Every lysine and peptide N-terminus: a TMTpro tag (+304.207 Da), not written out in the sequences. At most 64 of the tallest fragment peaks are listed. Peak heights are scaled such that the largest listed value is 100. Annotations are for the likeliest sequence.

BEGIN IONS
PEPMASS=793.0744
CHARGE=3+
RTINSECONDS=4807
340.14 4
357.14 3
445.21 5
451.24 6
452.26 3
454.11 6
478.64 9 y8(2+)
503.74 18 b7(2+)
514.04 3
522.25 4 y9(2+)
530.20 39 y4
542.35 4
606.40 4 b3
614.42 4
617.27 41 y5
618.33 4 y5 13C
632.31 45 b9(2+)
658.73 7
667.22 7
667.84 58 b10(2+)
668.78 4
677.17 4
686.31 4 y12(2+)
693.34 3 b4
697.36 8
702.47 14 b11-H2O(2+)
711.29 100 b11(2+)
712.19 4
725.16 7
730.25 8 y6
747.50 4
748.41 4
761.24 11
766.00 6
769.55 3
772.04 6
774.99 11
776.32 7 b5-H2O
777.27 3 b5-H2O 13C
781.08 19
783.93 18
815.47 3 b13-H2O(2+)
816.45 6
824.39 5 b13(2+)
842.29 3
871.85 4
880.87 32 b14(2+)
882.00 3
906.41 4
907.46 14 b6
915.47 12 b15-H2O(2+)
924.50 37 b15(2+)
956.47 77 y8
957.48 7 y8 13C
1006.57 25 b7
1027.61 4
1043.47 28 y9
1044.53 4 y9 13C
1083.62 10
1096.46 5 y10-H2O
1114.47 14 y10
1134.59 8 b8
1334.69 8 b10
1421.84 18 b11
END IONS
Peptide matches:
- ETASTLVQEASPELSPEER, probability 99%
Molecular formula: C94[13C]7H166N24[15N]2O39; Backbone bonds with an ion: 11 of 18; Protein: Cholesin (Chlsn, Q9CXL3); Observed mass: 2376.201 Da; Order not shown by the fragments: E1-A3, T5-L6, P12-E13, P16-R19

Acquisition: This sample is of Mus musculus origin. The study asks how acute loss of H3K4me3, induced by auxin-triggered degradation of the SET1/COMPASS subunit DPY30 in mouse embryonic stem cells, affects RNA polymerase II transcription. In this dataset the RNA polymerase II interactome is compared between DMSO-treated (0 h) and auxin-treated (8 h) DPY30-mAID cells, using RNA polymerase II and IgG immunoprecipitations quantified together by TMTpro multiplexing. Conditions of this sample: strain: E14 embryonic stem cells, DPY30-mAID; material: cells; extract: immunoprecipitate; mixed conditions: vehicle (DMSO) 0 h and auxin 8 h; anti-RNA polymerase II and IgG control pull-downs. Cleaved with trypsin. Peptides were fragmented with CID and the spectra were recorded on Orbitrap Fusion Lumos. Fragments were measured at unit resolution, so match them within 0.5 m/z.